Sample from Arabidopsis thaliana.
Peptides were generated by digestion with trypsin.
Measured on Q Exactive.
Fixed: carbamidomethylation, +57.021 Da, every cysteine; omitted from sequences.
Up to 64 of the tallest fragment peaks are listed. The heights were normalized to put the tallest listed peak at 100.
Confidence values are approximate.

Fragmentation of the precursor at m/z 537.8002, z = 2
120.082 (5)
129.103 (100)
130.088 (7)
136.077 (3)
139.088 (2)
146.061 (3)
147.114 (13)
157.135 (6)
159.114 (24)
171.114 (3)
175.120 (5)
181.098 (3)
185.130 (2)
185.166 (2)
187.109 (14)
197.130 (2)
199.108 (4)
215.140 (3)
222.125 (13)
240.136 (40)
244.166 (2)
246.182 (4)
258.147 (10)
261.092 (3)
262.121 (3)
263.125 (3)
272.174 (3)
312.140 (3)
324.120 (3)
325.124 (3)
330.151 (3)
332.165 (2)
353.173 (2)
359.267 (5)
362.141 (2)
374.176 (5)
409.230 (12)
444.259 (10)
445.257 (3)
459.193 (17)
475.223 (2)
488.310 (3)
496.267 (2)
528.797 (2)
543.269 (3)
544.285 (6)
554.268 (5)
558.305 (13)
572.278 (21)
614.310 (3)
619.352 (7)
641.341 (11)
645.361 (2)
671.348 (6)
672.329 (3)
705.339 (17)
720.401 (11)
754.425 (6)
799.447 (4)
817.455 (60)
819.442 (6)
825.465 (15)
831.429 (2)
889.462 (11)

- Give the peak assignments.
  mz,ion
147.114,y1+ +K
246.182,y2+ +V
359.267,y3+ +L
488.310,y4+ +E
619.352,y5+ +M
720.401,y6+ +T
817.455,y7+ +P
409.230,y7++
258.147,b2+ +EK
129.103,y1-H2O+
130.088,y1-NH3+
799.447,y7-H2O+
240.136,b2-H2O+
528.797,precursor-H2O++
312.140,internal PTM-H2O
330.151,internal PTM
362.141,internal TME
374.176,internal MEL
459.193,internal PTME
475.223,internal TMEL
572.278,internal PTMEL
671.348,internal PTMELV

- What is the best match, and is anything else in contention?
  EKPTMELVK
Estimated probability: 0.99

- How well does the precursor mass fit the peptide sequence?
  The m/z calculates to 537.7968, so the error is +6.3 ppm.

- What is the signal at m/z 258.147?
  mz=258.147; ion=b2+; description=the first 2 residues (EK), charge 1+